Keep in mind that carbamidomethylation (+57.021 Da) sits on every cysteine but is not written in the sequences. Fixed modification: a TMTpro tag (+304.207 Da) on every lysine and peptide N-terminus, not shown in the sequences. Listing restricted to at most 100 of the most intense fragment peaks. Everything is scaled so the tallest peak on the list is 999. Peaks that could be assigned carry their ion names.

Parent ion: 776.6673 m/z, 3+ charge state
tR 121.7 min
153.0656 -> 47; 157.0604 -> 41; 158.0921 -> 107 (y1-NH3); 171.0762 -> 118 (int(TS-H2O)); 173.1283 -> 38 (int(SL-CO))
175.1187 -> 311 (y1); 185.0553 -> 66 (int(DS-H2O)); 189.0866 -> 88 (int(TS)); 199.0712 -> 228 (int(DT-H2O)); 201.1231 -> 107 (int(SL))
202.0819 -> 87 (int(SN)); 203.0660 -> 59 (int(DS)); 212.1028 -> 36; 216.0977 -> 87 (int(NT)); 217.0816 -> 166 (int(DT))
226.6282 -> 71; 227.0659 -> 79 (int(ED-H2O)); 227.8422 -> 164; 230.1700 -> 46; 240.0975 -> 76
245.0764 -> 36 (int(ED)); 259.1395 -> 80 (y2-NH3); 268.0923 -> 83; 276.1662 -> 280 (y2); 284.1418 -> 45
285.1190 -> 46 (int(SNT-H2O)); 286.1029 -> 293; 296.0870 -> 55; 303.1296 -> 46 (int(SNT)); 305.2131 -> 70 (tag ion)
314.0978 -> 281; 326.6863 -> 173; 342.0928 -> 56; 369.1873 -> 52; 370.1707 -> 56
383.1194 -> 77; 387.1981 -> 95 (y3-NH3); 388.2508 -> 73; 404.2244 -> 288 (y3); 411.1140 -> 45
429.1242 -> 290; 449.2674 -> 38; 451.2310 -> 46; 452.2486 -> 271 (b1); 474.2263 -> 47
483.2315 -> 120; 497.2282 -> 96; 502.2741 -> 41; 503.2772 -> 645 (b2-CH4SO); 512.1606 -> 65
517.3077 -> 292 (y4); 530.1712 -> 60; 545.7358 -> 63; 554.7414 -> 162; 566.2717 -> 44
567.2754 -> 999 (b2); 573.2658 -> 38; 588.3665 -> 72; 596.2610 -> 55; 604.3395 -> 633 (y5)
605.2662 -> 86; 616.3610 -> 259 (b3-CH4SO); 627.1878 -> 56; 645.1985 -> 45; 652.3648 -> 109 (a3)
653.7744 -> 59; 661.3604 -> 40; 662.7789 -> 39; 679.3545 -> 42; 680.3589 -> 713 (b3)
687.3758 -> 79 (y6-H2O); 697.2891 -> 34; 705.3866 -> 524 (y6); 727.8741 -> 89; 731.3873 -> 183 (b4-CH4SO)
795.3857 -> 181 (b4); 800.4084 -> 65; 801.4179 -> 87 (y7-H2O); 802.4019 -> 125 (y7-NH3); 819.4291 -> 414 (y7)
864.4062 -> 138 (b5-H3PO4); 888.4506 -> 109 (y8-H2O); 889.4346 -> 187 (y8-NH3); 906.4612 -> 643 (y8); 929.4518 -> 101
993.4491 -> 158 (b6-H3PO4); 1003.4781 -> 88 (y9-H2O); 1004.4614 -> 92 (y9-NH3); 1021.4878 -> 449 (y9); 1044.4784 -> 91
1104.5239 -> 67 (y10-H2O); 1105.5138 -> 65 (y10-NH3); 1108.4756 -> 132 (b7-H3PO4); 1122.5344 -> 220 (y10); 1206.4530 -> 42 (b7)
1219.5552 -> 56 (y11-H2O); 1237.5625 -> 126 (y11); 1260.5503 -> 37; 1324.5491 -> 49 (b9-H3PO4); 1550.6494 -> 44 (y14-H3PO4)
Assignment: M(ox)DIDS(ph)EDTDSNTSLQTR - 0.99
Modifications: oxidation on M1 and phosphorylation on S5; Elemental formula: C82[13C]7H148N23[15N]2O43PS; Monoisotopic mass: 2326.9797 Da; Precursor error: +0.2 ppm; Intensity explained: 74%; Bonds covered: 15 of 16; Protein's organism: Homo sapiens

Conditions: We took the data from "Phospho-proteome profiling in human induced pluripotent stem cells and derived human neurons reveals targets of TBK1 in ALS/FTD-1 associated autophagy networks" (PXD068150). Sample from Homo sapiens. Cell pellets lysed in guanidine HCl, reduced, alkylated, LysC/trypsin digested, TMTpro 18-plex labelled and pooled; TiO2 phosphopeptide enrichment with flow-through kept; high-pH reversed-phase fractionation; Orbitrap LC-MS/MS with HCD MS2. Sample details: method: TMTpro 18-plex, Orbitrap HCD MS2. Protein cleavage by trypsin. Fragmentation was done with HCD.